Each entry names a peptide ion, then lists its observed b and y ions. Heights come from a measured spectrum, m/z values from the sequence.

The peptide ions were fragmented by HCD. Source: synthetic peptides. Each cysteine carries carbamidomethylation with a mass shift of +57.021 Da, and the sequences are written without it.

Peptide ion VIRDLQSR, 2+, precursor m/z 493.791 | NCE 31
175.119   645 y1+
213.160   220 b2+
262.151   160 y2+
369.261   239 b3+
387.714   259 y6++
390.210   72 y3+
444.257   131 y7++
484.288   737 b4+
503.294   1000 y4+
597.372   232 b5+
618.321   838 y5+
725.430   552 b6+
812.462   383 b7+

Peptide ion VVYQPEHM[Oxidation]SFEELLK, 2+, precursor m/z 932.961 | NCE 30
147.113   279 y1+
199.144   641 b2+
260.197   284 y2+
362.207   329 b3+
373.281   148 y3+
490.266   218 b4+
502.324   123 y4+
575.284   127 y9++
631.366   40 y5+
682.303   81 b11++
688.332   721 y11++
746.824   110 b12++
778.435   40 y6+
833.893   365 y13++
853.420   38 b7+
865.467   221 y7+
883.427   89 y14++
1000.456   31 b8+
1012.502   143 y8+
1149.561   173 y9+
1278.604   42 y10+
1363.599   91 b11+
1375.656   1000 y11+
1492.641   140 b12+
1605.725   116 b13+
1666.778   75 y13+
1718.809   31 b14+

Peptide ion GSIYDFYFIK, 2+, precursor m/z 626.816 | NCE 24
145.061   41 b2+
147.113   88 y1+
258.145   132 b3+
260.197   113 y2+
407.265   138 y3+
421.208   44 b4+
498.247   57 y7++
536.235   23 b5+
554.789   121 y8++
570.329   102 y4+
598.305   4 y9++
683.304   14 b6+
717.397   183 y5+
832.424   584 y6+
846.367   14 b7+
993.435   21 b8+
995.487   1000 y7+
1106.519   13 b9+
1108.571   62 y8+

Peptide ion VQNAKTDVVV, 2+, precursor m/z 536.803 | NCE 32
118.086   302 y1+
217.155   312 y2+
228.134   412 b2+
342.177   104 b3+
379.196   193 b7++
413.214   153 b4+
428.730   101 b8++
478.264   46 b9++
541.309   56 b5+
642.357   65 b6+
660.393   51 y6+
731.430   44 y7+
757.384   516 b7+
845.473   191 y8+
856.452   1000 b8+
955.521   123 b9+
973.531   10 y9+

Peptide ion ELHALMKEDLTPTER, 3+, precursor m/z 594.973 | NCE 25
243.134   68 b2+
251.635   74 y4++
380.193   174 b3+
451.230   71 b4+
476.750   81 b8++
502.262   1000 y4+
534.263   151 b9++
564.314   156 b5+
590.805   192 b10++
603.310   402 y5+
610.303   97 y10++
641.329   242 b11++
666.845   262 y11++
695.354   76 b6+
702.364   633 y12++
716.394   210 y6+
770.893   309 y13++
831.421   193 y7+
960.463   241 y8+

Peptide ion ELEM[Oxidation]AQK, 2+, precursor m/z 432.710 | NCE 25
147.113   653 y1+
243.134   111 b2+
275.171   122 y2+
311.647   86 y5++
346.208   442 y3+
493.244   1000 y4+
622.286   642 y5+

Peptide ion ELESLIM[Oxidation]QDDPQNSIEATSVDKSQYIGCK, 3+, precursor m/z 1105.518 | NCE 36
147.113   273 y1+
243.134   764 b2+
307.143   356 y2+
364.165   1000 y3+
372.177   303 b3+
459.209   217 b4+
477.249   547 y4+
492.253   102 y8++
572.293   202 b5+
640.312   426 y5+
685.377   144 b6+
768.371   159 y6+
855.403   384 y7+
983.498   420 y8+
1063.015   125 y19++
1098.525   370 y9+
1197.593   156 y10+
1284.625   290 y11+
1385.673   196 y12+
1456.710   203 y13+
1585.753   137 y14+